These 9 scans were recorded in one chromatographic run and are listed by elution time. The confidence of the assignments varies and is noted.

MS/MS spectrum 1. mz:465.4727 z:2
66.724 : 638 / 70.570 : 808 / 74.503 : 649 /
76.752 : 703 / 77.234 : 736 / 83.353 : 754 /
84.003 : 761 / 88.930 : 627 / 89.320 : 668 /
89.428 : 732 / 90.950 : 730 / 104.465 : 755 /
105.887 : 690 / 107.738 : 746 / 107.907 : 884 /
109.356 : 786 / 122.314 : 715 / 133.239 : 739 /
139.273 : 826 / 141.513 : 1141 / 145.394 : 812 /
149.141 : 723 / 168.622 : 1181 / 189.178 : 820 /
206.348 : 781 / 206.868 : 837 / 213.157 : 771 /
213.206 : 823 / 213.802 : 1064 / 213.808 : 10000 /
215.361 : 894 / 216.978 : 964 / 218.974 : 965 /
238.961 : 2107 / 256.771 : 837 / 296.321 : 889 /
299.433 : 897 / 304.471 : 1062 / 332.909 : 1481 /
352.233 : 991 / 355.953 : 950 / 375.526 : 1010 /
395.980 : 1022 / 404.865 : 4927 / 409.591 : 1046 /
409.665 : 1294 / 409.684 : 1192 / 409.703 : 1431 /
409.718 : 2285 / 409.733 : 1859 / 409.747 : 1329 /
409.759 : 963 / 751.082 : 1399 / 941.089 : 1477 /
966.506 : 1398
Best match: unknown

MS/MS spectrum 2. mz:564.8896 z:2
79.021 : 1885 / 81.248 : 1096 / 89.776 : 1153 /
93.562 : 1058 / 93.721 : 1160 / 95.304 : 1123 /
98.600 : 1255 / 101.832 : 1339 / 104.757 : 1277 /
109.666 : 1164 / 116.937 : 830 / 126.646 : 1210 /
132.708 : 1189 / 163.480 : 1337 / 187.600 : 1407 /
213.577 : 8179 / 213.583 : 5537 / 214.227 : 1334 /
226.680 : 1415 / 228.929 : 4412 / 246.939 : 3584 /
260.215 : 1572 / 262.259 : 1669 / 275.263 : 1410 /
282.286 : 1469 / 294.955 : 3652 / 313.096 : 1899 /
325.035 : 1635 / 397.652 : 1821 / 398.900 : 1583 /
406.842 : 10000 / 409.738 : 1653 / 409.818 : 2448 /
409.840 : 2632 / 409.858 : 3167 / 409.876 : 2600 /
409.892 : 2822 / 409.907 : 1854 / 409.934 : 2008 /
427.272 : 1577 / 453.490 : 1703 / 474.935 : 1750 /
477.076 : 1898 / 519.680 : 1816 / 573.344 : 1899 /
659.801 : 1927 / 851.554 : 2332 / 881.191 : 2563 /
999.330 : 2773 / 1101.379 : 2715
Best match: not identified

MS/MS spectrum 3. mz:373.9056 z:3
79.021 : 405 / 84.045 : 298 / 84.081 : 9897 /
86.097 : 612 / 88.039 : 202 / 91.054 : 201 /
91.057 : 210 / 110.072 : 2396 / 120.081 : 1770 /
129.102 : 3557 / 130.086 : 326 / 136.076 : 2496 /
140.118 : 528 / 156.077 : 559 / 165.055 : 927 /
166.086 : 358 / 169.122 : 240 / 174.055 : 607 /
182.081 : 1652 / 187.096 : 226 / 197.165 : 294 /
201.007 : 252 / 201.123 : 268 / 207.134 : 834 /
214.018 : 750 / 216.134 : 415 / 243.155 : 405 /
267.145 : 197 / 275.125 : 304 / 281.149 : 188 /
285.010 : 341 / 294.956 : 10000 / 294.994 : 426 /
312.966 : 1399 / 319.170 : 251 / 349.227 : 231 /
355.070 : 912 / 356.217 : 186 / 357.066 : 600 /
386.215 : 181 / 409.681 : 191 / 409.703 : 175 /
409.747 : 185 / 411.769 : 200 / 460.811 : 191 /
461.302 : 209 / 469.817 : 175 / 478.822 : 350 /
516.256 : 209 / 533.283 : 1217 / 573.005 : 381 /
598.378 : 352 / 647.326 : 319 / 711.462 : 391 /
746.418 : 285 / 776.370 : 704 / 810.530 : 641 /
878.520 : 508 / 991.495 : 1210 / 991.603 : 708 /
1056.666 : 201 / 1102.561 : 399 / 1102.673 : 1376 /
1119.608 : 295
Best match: KIKRANKVY
Confidence in the match: very likely
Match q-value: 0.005
Protein: Vacuolar protein sorting-associated protein 26C (VPS26C, O14972)
What each peak is:
79.021 : 405 (unassigned) / 84.045 : 298 (unassigned) / 84.081 : 9897 (imm(K-NH3)) /
86.097 : 612 (imm(L/I)) / 88.039 : 202 (unassigned) / 91.054 : 201 (unassigned) /
91.057 : 210 (unassigned) / 110.072 : 2396 (unassigned) / 120.081 : 1770 (unassigned) /
129.102 : 3557 (unassigned) / 130.086 : 326 (unassigned) / 136.076 : 2496 (imm(Y)) /
140.118 : 528 (unassigned) / 156.077 : 559 (unassigned) / 165.055 : 927 (unassigned) /
166.086 : 358 (unassigned) / 169.122 : 240 (unassigned) / 174.055 : 607 (unassigned) /
182.081 : 1652 (y(1)) / 187.096 : 226 (unassigned) / 197.165 : 294 (unassigned) /
201.007 : 252 (unassigned) / 201.123 : 268 (unassigned) / 207.134 : 834 (unassigned) /
214.018 : 750 (unassigned) / 216.134 : 415 (unassigned) / 243.155 : 405 (unassigned) /
267.145 : 197 (unassigned) / 275.125 : 304 (unassigned) / 281.149 : 188 (y(2)) /
285.010 : 341 (unassigned) / 294.956 : 10000 (unassigned) / 294.994 : 426 (unassigned) /
312.966 : 1399 (unassigned) / 319.170 : 251 (unassigned) / 349.227 : 231 (unassigned) /
355.070 : 912 (unassigned) / 356.217 : 186 (unassigned) / 357.066 : 600 (unassigned) /
386.215 : 181 (unassigned) / 409.681 : 191 (unassigned) / 409.703 : 175 (unassigned) /
409.747 : 185 (unassigned) / 411.769 : 200 (b(7)-NH3²⁺) / 460.811 : 191 (b(8)-H2O²⁺) /
461.302 : 209 (b(8)-NH3²⁺) / 469.817 : 175 (b(8)²⁺) / 478.822 : 350 (unassigned) /
516.256 : 209 (unassigned) / 533.283 : 1217 (unassigned) / 573.005 : 381 (unassigned) /
598.378 : 352 (unassigned) / 647.326 : 319 (unassigned) / 711.462 : 391 (b(6)) /
746.418 : 285 (unassigned) / 776.370 : 704 (unassigned) / 810.530 : 641 (unassigned) /
878.520 : 508 (y(7)) / 991.495 : 1210 (unassigned) / 991.603 : 708 (y(8)) /
1056.666 : 201 (unassigned) / 1102.561 : 399 (unassigned) / 1102.673 : 1376 (unassigned) /
1119.608 : 295 (unassigned)
Looks chimeric with: KSKENPRNF (3+), giving 166.086 y(1), 216.134 b(2), 533.283 y(4), 647.326 y(5), 776.370 y(6), 991.495 y(8)

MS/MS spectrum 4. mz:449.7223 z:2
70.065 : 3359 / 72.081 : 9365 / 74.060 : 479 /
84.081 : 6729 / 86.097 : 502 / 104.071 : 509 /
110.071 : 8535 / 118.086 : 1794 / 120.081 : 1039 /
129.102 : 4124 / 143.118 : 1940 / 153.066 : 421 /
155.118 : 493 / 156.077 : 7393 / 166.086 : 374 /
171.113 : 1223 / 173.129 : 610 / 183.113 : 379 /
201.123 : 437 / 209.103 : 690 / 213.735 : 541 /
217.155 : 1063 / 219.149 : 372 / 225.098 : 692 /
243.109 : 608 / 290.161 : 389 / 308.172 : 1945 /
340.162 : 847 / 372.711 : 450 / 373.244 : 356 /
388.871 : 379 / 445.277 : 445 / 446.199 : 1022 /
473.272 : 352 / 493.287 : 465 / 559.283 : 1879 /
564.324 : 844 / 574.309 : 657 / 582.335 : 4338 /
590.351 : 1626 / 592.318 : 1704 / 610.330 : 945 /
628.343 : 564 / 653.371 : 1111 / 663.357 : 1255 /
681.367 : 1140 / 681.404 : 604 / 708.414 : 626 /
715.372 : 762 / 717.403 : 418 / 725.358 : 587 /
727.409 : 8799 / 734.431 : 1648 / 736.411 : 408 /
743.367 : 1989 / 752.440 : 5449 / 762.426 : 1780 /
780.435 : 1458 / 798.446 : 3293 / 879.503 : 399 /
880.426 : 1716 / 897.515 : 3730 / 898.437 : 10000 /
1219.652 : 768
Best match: SSRDLPSH
Confidence in the match: very likely
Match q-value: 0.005
Protein: Spliceosome-associated protein CWC15 homolog (CWC15, Q9P013)
What each peak is:
70.065 : 3359 (imm(P)) / 72.081 : 9365 (unassigned) / 74.060 : 479 (unassigned) /
84.081 : 6729 (unassigned) / 86.097 : 502 (imm(L/I)) / 104.071 : 509 (unassigned) /
110.071 : 8535 (imm(H)) / 118.086 : 1794 (unassigned) / 120.081 : 1039 (unassigned) /
129.102 : 4124 (unassigned) / 143.118 : 1940 (unassigned) / 153.066 : 421 (unassigned) /
155.118 : 493 (unassigned) / 156.077 : 7393 (y(1)) / 166.086 : 374 (unassigned) /
171.113 : 1223 (unassigned) / 173.129 : 610 (unassigned) / 183.113 : 379 (unassigned) /
201.123 : 437 (unassigned) / 209.103 : 690 (unassigned) / 213.735 : 541 (unassigned) /
217.155 : 1063 (unassigned) / 219.149 : 372 (unassigned) / 225.098 : 692 (y(2)-H2O) /
243.109 : 608 (y(2)) / 290.161 : 389 (unassigned) / 308.172 : 1945 (unassigned) /
340.162 : 847 (y(3)) / 372.711 : 450 (unassigned) / 373.244 : 356 (unassigned) /
388.871 : 379 (unassigned) / 445.277 : 445 (unassigned) / 446.199 : 1022 (b(4)) /
473.272 : 352 (unassigned) / 493.287 : 465 (unassigned) / 559.283 : 1879 (b(5)) /
564.324 : 844 (unassigned) / 574.309 : 657 (unassigned) / 582.335 : 4338 (unassigned) /
590.351 : 1626 (unassigned) / 592.318 : 1704 (unassigned) / 610.330 : 945 (unassigned) /
628.343 : 564 (unassigned) / 653.371 : 1111 (unassigned) / 663.357 : 1255 (unassigned) /
681.367 : 1140 (unassigned) / 681.404 : 604 (unassigned) / 708.414 : 626 (unassigned) /
715.372 : 762 (a(7)) / 717.403 : 418 (unassigned) / 725.358 : 587 (b(7)-H2O) /
727.409 : 8799 (unassigned) / 734.431 : 1648 (unassigned) / 736.411 : 408 (unassigned) /
743.367 : 1989 (b(7)) / 752.440 : 5449 (unassigned) / 762.426 : 1780 (unassigned) /
780.435 : 1458 (unassigned) / 798.446 : 3293 (unassigned) / 879.503 : 399 (unassigned) /
880.426 : 1716 (unassigned) / 897.515 : 3730 (unassigned) / 898.437 : 10000 (precursor) /
1219.652 : 768 (unassigned)
Looks chimeric with: VAHGKSTVV (2+), giving 118.086 y(1), 171.113 b(2), 217.155 y(2), 308.172 b(3), 493.287 b(5), 590.351 y(6), 681.367 b(7), 727.409 y(7), 780.435 b(8), 798.446 y(8)

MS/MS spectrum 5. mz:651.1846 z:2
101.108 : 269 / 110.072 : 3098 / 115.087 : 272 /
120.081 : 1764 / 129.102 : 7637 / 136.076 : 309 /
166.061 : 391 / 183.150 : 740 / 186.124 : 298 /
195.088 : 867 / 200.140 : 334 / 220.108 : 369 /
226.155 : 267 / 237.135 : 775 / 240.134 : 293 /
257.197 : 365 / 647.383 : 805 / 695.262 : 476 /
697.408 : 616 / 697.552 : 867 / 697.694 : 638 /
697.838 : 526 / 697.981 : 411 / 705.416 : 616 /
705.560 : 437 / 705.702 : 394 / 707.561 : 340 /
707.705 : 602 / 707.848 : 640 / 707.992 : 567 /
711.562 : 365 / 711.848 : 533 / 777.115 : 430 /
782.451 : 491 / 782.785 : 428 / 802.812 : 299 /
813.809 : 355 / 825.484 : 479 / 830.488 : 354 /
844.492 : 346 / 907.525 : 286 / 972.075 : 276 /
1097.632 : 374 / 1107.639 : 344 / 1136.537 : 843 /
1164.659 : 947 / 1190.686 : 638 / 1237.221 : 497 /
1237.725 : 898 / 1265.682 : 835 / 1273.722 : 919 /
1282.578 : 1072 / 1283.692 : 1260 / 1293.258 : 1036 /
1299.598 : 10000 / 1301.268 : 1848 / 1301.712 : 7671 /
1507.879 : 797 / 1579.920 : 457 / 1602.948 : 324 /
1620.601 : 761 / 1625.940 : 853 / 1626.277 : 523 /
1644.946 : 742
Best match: unknown

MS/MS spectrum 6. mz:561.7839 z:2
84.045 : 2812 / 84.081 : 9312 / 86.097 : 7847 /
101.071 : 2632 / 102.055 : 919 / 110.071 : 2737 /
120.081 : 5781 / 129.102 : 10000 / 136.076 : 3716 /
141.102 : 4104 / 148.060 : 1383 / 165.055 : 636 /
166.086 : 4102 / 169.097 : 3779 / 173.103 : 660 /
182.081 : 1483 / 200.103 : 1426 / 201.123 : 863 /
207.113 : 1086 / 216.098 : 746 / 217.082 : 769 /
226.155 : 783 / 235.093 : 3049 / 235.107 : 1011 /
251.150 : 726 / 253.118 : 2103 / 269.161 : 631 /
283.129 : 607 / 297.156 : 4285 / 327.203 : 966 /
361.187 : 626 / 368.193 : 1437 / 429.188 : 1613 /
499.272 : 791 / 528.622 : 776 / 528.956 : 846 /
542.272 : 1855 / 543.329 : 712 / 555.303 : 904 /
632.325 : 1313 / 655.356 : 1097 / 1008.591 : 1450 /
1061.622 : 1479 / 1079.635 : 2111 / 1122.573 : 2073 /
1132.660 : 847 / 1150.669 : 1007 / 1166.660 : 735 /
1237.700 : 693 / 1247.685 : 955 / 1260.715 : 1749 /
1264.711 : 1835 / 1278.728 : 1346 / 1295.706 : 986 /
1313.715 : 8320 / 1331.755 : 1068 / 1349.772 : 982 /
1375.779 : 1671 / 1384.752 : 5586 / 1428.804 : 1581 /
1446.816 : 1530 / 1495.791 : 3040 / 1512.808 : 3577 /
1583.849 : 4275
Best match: YQHLITNSF
Confidence in the match: very likely
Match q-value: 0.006
Protein: E3 ubiquitin-protein ligase ARIH1 (ARIH1, Q9Y4X5)
What each peak is:
84.045 : 2812 (imm(Q-NH3)) / 84.081 : 9312 (unassigned) / 86.097 : 7847 (imm(L/I)) /
101.071 : 2632 (imm(Q)) / 102.055 : 919 (unassigned) / 110.071 : 2737 (imm(H)) /
120.081 : 5781 (imm(F)) / 129.102 : 10000 (unassigned) / 136.076 : 3716 (imm(Y)) /
141.102 : 4104 (unassigned) / 148.060 : 1383 (unassigned) / 165.055 : 636 (unassigned) /
166.086 : 4102 (y(1)) / 169.097 : 3779 (unassigned) / 173.103 : 660 (unassigned) /
182.081 : 1483 (unassigned) / 200.103 : 1426 (unassigned) / 201.123 : 863 (unassigned) /
207.113 : 1086 (unassigned) / 216.098 : 746 (unassigned) / 217.082 : 769 (unassigned) /
226.155 : 783 (unassigned) / 235.093 : 3049 (unassigned) / 235.107 : 1011 (y(2)-H2O) /
251.150 : 726 (unassigned) / 253.118 : 2103 (y(2)) / 269.161 : 631 (unassigned) /
283.129 : 607 (unassigned) / 297.156 : 4285 (unassigned) / 327.203 : 966 (unassigned) /
361.187 : 626 (unassigned) / 368.193 : 1437 (unassigned) / 429.188 : 1613 (b(3)) /
499.272 : 791 (unassigned) / 528.622 : 776 (unassigned) / 528.956 : 846 (unassigned) /
542.272 : 1855 (b(4)) / 543.329 : 712 (unassigned) / 555.303 : 904 (unassigned) /
632.325 : 1313 (unassigned) / 655.356 : 1097 (b(5)) / 1008.591 : 1450 (unassigned) /
1061.622 : 1479 (unassigned) / 1079.635 : 2111 (unassigned) / 1122.573 : 2073 (unassigned) /
1132.660 : 847 (unassigned) / 1150.669 : 1007 (unassigned) / 1166.660 : 735 (unassigned) /
1237.700 : 693 (unassigned) / 1247.685 : 955 (unassigned) / 1260.715 : 1749 (unassigned) /
1264.711 : 1835 (unassigned) / 1278.728 : 1346 (unassigned) / 1295.706 : 986 (unassigned) /
1313.715 : 8320 (unassigned) / 1331.755 : 1068 (unassigned) / 1349.772 : 982 (unassigned) /
1375.779 : 1671 (unassigned) / 1384.752 : 5586 (unassigned) / 1428.804 : 1581 (unassigned) /
1446.816 : 1530 (unassigned) / 1495.791 : 3040 (unassigned) / 1512.808 : 3577 (unassigned) /
1583.849 : 4275 (unassigned)
Looks chimeric with: PAQAPKRTQAPTKASE (3+), giving 148.060 y(1), 169.097 b(2), 235.093 y(2), 297.156 b(3), 368.193 b(4), 632.325 y(6), 1247.685 b(12), 1313.715 y(12), 1375.779 b(13), 1384.752 y(13), 1446.816 b(14), 1512.808 y(14), 1583.849 y(15)

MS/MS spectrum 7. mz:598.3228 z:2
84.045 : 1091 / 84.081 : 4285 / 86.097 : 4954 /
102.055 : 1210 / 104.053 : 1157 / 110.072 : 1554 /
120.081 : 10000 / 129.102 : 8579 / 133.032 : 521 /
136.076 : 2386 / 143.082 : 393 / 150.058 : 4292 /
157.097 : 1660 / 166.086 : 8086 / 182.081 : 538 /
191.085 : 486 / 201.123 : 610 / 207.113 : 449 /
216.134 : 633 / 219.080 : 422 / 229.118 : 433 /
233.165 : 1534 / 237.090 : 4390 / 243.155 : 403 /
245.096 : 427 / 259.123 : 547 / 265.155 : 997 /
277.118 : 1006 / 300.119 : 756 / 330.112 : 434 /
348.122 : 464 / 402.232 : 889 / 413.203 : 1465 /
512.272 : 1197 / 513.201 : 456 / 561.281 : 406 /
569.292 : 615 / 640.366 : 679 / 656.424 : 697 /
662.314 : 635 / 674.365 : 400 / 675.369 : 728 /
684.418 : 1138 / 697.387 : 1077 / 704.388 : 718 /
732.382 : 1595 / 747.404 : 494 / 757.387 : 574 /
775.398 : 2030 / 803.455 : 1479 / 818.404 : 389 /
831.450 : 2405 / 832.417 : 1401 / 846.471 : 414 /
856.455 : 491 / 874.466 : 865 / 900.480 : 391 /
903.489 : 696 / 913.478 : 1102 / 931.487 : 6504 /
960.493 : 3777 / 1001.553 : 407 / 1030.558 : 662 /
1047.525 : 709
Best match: FSKPSDLVGVF
Confidence in the match: very likely
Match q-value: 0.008
Protein: Tyrosine-protein kinase receptor Tie-1 (TIE1, P35590)
What each peak is:
84.045 : 1091 (unassigned) / 84.081 : 4285 (imm(K-NH3)) / 86.097 : 4954 (imm(L/I)) /
102.055 : 1210 (unassigned) / 104.053 : 1157 (unassigned) / 110.072 : 1554 (unassigned) /
120.081 : 10000 (imm(F)) / 129.102 : 8579 (unassigned) / 133.032 : 521 (unassigned) /
136.076 : 2386 (unassigned) / 143.082 : 393 (unassigned) / 150.058 : 4292 (unassigned) /
157.097 : 1660 (unassigned) / 166.086 : 8086 (y(1)) / 182.081 : 538 (unassigned) /
191.085 : 486 (unassigned) / 201.123 : 610 (unassigned) / 207.113 : 449 (a(2)) /
216.134 : 633 (unassigned) / 219.080 : 422 (unassigned) / 229.118 : 433 (unassigned) /
233.165 : 1534 (unassigned) / 237.090 : 4390 (unassigned) / 243.155 : 403 (unassigned) /
245.096 : 427 (unassigned) / 259.123 : 547 (unassigned) / 265.155 : 997 (y(2)) /
277.118 : 1006 (unassigned) / 300.119 : 756 (internal-PSD) / 330.112 : 434 (unassigned) /
348.122 : 464 (unassigned) / 402.232 : 889 (unassigned) / 413.203 : 1465 (internal-PSDL) /
512.272 : 1197 (internal-PSDLV) / 513.201 : 456 (unassigned) / 561.281 : 406 (unassigned) /
569.292 : 615 (internal-PSDLVG) / 640.366 : 679 (unassigned) / 656.424 : 697 (unassigned) /
662.314 : 635 (b(6)) / 674.365 : 400 (unassigned) / 675.369 : 728 (unassigned) /
684.418 : 1138 (unassigned) / 697.387 : 1077 (unassigned) / 704.388 : 718 (unassigned) /
732.382 : 1595 (unassigned) / 747.404 : 494 (a(7)) / 757.387 : 574 (b(7)-H2O) /
775.398 : 2030 (b(7)) / 803.455 : 1479 (unassigned) / 818.404 : 389 (unassigned) /
831.450 : 2405 (unassigned) / 832.417 : 1401 (unassigned) / 846.471 : 414 (a(8)) /
856.455 : 491 (b(8)-H2O) / 874.466 : 865 (b(8)) / 900.480 : 391 (unassigned) /
903.489 : 696 (a(9)) / 913.478 : 1102 (b(9)-H2O) / 931.487 : 6504 (b(9)) /
960.493 : 3777 (unassigned) / 1001.553 : 407 (unassigned) / 1030.558 : 662 (b(10)) /
1047.525 : 709 (unassigned)
Looks chimeric with: FLREWVESM (2+), giving 150.058 y(1), 237.090 y(2), 732.382 b(5), 831.450 b(6), 960.493 b(7), 1047.525 b(8)

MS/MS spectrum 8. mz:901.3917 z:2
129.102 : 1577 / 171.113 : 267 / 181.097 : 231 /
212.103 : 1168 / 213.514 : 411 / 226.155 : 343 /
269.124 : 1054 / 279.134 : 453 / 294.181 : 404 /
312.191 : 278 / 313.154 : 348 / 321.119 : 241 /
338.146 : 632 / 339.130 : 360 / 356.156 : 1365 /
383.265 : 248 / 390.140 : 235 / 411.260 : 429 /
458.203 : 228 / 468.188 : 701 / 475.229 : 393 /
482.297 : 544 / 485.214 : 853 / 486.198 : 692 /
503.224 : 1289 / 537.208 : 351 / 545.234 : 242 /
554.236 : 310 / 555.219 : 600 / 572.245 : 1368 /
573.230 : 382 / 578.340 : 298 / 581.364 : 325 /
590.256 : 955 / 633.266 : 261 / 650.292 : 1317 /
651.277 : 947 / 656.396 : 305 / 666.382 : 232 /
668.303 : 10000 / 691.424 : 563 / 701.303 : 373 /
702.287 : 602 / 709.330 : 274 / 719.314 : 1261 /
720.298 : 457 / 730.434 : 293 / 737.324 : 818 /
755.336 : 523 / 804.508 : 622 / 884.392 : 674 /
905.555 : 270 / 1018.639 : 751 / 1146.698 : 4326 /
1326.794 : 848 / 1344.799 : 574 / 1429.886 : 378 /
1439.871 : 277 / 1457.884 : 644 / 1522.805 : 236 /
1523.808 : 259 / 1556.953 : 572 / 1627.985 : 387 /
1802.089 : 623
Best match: no confident match

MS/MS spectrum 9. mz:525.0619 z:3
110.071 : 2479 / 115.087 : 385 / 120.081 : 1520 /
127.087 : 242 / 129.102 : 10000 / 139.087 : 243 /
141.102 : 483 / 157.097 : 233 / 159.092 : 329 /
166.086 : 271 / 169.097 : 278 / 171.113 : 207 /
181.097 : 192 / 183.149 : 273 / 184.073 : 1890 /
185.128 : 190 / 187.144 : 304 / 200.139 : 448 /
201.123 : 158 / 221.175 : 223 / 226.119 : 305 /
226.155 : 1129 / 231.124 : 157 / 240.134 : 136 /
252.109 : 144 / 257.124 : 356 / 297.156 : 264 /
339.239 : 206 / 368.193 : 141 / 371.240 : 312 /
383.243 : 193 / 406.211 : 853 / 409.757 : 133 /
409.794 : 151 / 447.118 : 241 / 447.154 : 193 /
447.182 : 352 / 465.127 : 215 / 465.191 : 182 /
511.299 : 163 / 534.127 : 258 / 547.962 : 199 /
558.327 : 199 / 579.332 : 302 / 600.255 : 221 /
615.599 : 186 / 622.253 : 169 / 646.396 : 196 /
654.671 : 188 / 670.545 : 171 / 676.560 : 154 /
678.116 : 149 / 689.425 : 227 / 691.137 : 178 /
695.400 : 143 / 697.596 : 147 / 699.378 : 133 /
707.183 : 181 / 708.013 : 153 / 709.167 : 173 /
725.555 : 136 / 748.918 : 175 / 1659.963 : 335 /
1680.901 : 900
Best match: unknown

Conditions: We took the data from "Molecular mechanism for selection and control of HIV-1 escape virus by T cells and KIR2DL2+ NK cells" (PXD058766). The study covers Homo sapiens and Human immunodeficiency virus 1. HLA class I-peptide complexes immunoprecipitated with W6/32 from infected cells, acid-eluted, RP-HPLC pre-fractionated into odd/even pools; nanoLC C18 60 min gradient, Q Exactive HF-X DDA, HCD. Sample conditions: strain: CD4.221-C*12:02; material: B lymphoblastoid cells; treatment: HIV-1 NL4-3 PolV472A infection; genotype: virus Pol V472A mutant; time: 3 days post infection; extract: HLA class I peptides (W6/32 immunoprecipitation); fraction: even fraction pool. No protease was added before measurement.